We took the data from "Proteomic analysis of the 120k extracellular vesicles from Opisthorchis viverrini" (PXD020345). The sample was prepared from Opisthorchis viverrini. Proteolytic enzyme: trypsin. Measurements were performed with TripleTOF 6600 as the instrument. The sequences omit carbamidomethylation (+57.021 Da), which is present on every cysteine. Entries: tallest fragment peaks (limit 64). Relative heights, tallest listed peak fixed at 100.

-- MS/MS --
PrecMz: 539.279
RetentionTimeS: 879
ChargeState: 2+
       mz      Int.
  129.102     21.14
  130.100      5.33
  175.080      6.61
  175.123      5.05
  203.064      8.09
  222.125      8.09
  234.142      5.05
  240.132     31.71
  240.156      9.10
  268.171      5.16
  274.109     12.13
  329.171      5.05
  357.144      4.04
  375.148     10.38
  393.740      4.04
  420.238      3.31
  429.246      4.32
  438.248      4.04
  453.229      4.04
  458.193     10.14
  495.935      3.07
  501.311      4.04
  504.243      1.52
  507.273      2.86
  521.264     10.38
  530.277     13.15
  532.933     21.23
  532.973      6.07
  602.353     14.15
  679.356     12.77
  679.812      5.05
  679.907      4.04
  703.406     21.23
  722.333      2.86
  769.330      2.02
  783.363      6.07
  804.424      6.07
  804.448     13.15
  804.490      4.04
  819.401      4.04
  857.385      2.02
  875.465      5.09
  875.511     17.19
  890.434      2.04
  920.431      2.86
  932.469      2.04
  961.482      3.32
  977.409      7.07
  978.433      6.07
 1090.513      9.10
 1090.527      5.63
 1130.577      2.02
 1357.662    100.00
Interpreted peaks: y1 +R 175.12, y4 +NIV 501.31, y5 +T 602.35, y6 +T 703.41, y7 +T 804.45, y8 +A 875.51, y8^2 438.25, b2 +SD 203.06, b3 +A 274.11, b4 +T 375.15, y8-18^2 429.25, b4-18 357.14, b5-18 458.19, parent-18^2 530.28
Proposed peptides:
- SDATTTNIVR (confidence 0.99)
Elemental formula: C43H76N14O18 | Theoretical neutral mass: 1076.5462 Da | Matched intensity: 29% | Bond coverage: 6 of 9 | Stretches of unproven order: S1-D2, N7-V9